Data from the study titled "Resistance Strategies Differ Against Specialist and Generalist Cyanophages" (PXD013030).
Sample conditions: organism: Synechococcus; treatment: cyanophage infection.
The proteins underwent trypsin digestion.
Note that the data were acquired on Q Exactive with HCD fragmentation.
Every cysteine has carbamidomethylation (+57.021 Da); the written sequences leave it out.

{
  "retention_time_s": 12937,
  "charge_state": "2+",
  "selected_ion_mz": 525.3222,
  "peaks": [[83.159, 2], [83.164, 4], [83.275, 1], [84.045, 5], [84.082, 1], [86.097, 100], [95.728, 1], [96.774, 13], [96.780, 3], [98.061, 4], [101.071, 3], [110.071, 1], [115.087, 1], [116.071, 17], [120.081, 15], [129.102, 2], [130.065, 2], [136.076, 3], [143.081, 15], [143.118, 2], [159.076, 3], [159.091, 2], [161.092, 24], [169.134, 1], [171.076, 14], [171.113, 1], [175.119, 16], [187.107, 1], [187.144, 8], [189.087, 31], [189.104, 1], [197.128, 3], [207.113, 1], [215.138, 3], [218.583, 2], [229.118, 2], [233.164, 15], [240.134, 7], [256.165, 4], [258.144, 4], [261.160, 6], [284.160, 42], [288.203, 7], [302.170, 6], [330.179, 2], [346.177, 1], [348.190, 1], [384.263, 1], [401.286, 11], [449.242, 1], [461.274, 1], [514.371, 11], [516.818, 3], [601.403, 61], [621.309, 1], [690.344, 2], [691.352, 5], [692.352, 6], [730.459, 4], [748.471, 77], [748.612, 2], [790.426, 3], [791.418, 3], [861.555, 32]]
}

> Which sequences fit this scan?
{"STLFSLLLR": "99%"}

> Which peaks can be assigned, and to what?
y1+ +R 175.119 | y2+ +L 288.203 | y3+ +L 401.286 | y4+ +L 514.371 | y5+ +S 601.403 | y6+ +F 748.471 | y7+ +L 861.555 | b2+ +ST 189.087 | b3+ +L 302.170 | b4+ +F 449.242 | y3-NH3+ 384.263 | y6-H2O+ 730.459 | b2-H2O+ 171.076 | b3-H2O+ 284.160 | a2+ 161.092 | int. TL-CO 187.144 | int. TL-H2O 197.128 | int. TL 215.138 | int. LF-CO 233.164 | int. LF 261.160 | int. LFS-H2O 330.179 | int. LFS 348.190 | int. LFSL 461.274 | imm L/I 86.097 | imm F 120.081